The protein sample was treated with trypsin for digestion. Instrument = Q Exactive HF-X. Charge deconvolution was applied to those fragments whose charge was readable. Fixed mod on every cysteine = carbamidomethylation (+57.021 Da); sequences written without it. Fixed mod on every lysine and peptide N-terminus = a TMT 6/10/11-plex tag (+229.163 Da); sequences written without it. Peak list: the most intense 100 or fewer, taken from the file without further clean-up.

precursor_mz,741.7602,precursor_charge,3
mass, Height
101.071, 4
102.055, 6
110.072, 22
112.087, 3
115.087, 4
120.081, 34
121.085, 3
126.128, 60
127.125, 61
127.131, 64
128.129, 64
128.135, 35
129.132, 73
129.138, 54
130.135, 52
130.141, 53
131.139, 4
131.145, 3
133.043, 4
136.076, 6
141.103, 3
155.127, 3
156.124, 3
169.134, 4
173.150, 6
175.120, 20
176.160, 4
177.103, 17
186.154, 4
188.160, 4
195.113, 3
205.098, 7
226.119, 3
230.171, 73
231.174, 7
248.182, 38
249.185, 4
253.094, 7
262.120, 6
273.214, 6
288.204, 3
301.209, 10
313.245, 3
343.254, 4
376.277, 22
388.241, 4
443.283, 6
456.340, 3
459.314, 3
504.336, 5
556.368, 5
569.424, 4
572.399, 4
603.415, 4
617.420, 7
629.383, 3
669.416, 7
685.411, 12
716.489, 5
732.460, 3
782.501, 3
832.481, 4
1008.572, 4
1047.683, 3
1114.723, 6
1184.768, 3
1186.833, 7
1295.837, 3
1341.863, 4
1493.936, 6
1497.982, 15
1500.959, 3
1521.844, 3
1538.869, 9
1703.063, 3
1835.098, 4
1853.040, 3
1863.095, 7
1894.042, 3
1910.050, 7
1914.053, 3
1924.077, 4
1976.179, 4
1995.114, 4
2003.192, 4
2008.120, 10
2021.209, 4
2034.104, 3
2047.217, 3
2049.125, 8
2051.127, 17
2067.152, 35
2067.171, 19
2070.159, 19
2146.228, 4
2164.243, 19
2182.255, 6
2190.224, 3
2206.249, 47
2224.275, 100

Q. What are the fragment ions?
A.
175.120,y1 +R
603.415,y3 +AK
732.460,y4 +E
1008.572,y6 +FE
1538.869,y10
301.209,b1 +A
443.283,b3 +AA
556.368,b4 +L
685.411,b5 +E
832.481,b6 +F
1521.844,y10-NH3
273.214,a1
102.055,immonium E
112.087,immonium R-NH3
120.081,immonium F
230.171,cleaved tag
126.128,tag reporter
127.125,tag reporter
127.131,tag reporter
128.129,tag reporter
128.135,tag reporter
129.132,tag reporter
129.138,tag reporter
130.135,tag reporter
130.141,tag reporter
131.139,tag reporter
131.145,tag reporter
121.085,immonium F iso1
231.174,cleaved tag iso1

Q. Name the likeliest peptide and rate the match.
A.
1) AAALEFLNRFEEAKR, confident, 99%

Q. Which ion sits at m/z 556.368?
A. The ion observed at m/z 556.368 is b4. It represents the first 4 residues (AAAL), charge 1+.